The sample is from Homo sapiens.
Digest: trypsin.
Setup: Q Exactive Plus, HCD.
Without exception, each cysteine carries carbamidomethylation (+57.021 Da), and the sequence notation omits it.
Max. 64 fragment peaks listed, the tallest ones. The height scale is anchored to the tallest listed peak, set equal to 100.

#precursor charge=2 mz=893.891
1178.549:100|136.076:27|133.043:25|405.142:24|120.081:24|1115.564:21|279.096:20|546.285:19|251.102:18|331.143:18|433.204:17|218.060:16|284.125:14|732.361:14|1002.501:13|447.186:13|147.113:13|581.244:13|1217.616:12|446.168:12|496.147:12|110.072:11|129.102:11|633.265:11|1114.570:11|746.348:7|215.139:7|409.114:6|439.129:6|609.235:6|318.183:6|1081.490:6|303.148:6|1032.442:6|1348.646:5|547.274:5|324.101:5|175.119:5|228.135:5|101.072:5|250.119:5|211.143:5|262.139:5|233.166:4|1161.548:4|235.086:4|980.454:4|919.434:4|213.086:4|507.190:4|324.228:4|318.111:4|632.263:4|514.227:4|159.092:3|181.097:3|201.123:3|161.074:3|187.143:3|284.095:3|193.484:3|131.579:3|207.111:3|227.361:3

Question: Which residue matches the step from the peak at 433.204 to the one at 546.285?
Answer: That is a gap of 113.081, so it matches leucine or isoleucine (L/I) (residue mass 113.084).

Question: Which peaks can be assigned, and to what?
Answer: 129.102 y1-H2O, 133.043 C(cam) immonium, 136.076 Y immonium, 147.113 y1, 159.092 W immonium, 211.143 int(LP), 218.060 int(CG), 251.102 a2, 262.139 y2, 279.096 b2, 284.125 int(PGE), 324.101 int(YC), 331.143 int(CGL), 433.204 y4, 439.129 b3, 447.186 int(PGEY), 496.147 b4, 546.285 y5, 609.235 b5, 633.265 int(PGEYW), 732.361 y6, 746.348 int(PGEYWL), 1081.490 y9, 1178.549 y10, 1348.646 y12

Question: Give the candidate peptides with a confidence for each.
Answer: N[+0.9840]YCGLPGEYWLGNDK
Reliability: high, 98%

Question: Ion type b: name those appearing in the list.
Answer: b2, b3, b4 and b5.

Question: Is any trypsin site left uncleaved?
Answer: No missed cleavages.